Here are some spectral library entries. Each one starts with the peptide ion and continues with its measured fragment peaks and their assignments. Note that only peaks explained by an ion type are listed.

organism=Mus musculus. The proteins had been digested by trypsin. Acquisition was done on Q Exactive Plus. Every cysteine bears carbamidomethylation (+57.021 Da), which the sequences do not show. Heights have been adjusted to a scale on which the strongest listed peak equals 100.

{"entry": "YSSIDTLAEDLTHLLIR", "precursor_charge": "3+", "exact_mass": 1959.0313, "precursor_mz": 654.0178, "peak_mz": [136.0755, 173.1281, 175.1181, 199.1804, 201.1229, 223.1072, 227.1745, 229.1181, 233.0912, 251.1027, 288.2016, 320.1232, 401.2890, 417.1959, 514.3701, 651.4261, 746.4007, 752.4795, 865.5649, 980.5839, 1109.6261, 1180.6724, 1394.7921], "height": [100, 23, 15, 9, 8, 31, 15, 9, 17, 6, 7, 20, 6, 5, 14, 7, 7, 15, 6, 20, 24, 33, 7], "label": ["Imm-Y", "SI-CO internal", "y1", "LL-CO internal", "SI internal", "a2", "LL internal", "ID internal", "b2-H2O", "b2", "y2", "b3-H2O", "y3", "SIDT internal", "y4", "y5", "y13-H2O++", "y6", "y7", "y8", "y9", "y10", "y12"]}
Match probability: 99%

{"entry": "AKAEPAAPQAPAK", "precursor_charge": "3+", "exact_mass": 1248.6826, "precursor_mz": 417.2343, "peak_mz": [101.0712, 129.1022, 130.0862, 147.1125, 240.1339, 297.1547, 306.1793, 315.2019, 369.2133, 386.2397, 400.2193, 497.2716, 568.3093, 611.3501], "height": [40, 100, 35, 47, 20, 24, 36, 46, 22, 33, 24, 20, 37, 63], "label": ["Imm-Q", "y1-H2O", "y1-NH3", "y1", "b5-H2O++", "APQ internal", "y6++", "y3", "y4-NH3", "y4", "b4", "b5", "b6", "y6"]}
Match probability: 99%

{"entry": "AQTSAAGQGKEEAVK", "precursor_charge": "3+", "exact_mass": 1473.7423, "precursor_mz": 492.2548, "peak_mz": [129.1029, 130.0868, 143.0820, 147.1133, 159.0769, 161.0927, 171.0771, 172.1085, 183.0772, 189.0876, 200.1036, 242.1143, 246.1815, 260.1247, 317.2186, 446.2614, 473.2549, 508.7753, 544.2924, 575.3054, 587.8073, 638.3332, 760.4228, 871.4475, 945.5034, 1016.5441, 1087.5831], "height": [66, 49, 12, 84, 18, 16, 34, 11, 94, 17, 100, 45, 20, 24, 15, 14, 26, 37, 27, 19, 31, 34, 52, 16, 47, 29, 12], "label": ["y1-H2O", "y1-NH3", "AA internal", "y1", "SA internal", "TS-CO internal", "TS-H2O internal", "a2", "b2-NH3", "TS internal", "b2", "TSA-H2O internal", "y2", "TSA internal", "y3", "y4", "y9++", "y10++", "y11++", "y5", "y12++", "y13++", "y7", "y8-NH3", "y9", "y10", "y11"]}
Match probability: 99%

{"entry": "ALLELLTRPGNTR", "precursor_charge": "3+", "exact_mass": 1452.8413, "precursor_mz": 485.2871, "peak_mz": [157.1334, 175.1189, 185.1283, 298.2123, 356.2174, 401.2195, 457.7614, 514.3047, 544.2838, 569.8192, 578.8245, 635.3666, 691.9122, 784.4039, 897.4869], "height": [77, 35, 38, 7, 9, 6, 16, 49, 31, 8, 56, 100, 6, 15, 9], "label": ["a2", "y1", "b2", "b3", "LLE internal", "y7++", "y8++", "y9++", "y5", "y10-H2O++", "y10++", "y11++", "y12++", "y7-NH3", "y8-NH3"]}
Match probability: 99%